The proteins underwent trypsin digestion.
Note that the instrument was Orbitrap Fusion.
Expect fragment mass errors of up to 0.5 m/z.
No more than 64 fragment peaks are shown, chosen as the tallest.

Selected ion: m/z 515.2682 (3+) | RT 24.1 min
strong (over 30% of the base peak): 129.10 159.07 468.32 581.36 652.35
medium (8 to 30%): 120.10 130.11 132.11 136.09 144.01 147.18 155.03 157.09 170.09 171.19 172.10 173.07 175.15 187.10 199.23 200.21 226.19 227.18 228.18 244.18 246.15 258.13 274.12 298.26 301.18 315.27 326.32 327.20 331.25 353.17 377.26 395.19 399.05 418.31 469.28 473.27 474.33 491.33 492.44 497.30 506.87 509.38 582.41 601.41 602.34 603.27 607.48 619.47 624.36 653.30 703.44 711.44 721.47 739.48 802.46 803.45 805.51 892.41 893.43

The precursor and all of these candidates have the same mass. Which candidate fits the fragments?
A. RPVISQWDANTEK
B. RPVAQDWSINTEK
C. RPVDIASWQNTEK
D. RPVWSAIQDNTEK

Candidate C: RPVDIASWQNTEK. Ion matches (b and y): 5 for A, 5 for B, 13 for C and 6 for D.

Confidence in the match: confident
Fragment annotation:
- 147.18: y1
- 377.26: y3
- 491.33: y4
- 619.47: y5
- 805.51: y6
- 892.41: y7
- 468.32: b4
- 581.36: b5
- 652.35: b6
- 739.48: b7
- 474.33: y4-NH3
- 601.41: y5-H2O
- 602.34: y5-NH3
- 721.47: b7-H2O
- 226.19: a2
- 129.10: a1 or y1-H2O
- 473.27: y4-H2O or y8-H2O^2
- 159.07: imm W
- 469.28: b4 isotope
- 492.44: y4 isotope
- 582.41: b5 isotope
- 603.27: y5-NH3 isotope
- 653.30: b6 isotope
- 893.43: y7 isotope